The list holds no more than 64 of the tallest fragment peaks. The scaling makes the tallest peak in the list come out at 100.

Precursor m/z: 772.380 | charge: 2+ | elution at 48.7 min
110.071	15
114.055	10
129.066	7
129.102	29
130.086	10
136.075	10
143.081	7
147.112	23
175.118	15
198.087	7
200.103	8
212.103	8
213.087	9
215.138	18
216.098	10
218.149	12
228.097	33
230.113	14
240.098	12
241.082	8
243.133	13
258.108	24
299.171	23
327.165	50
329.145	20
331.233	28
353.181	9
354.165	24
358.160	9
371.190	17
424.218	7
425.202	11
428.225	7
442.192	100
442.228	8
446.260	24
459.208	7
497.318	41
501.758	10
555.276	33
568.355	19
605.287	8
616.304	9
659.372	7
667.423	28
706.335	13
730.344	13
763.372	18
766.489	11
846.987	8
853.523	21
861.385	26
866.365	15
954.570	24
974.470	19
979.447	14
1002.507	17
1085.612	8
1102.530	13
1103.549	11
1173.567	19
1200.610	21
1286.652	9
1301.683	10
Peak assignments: 147.112 = y1 +K; 428.225 = y4 +GSH; 616.304 = y6 +ST; 730.344 = y7 +N; 861.385 = y8 +M; 974.470 = y9 +L; 1102.530 = y10 +Q; 1286.652 = y12 +LA; 258.108 = b2 +QE; 371.190 = b3 +L; 442.228 = b4 +A; 129.102 = y1-H2O; 130.086 = y1-NH3; 240.098 = b2-H2O; 241.082 = b2-NH3; 353.181 = b3-H2O; 354.165 = b3-NH3; 424.218 = b4-H2O; 425.202 = b4-NH3; 230.113 = a2; 763.372 = precursor-H2O^2; 110.071 = imm. H
Best hit: QELAQLMNSTGSHK, almost certain, 99%
Backbone bonds with an ion: 9 of 13
Taxon: Sparus aurata

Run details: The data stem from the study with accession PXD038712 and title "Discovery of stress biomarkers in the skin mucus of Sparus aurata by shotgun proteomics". Species: Sparus aurata. The proteins had been digested by trypsin. Acquisition was done on Q Exactive.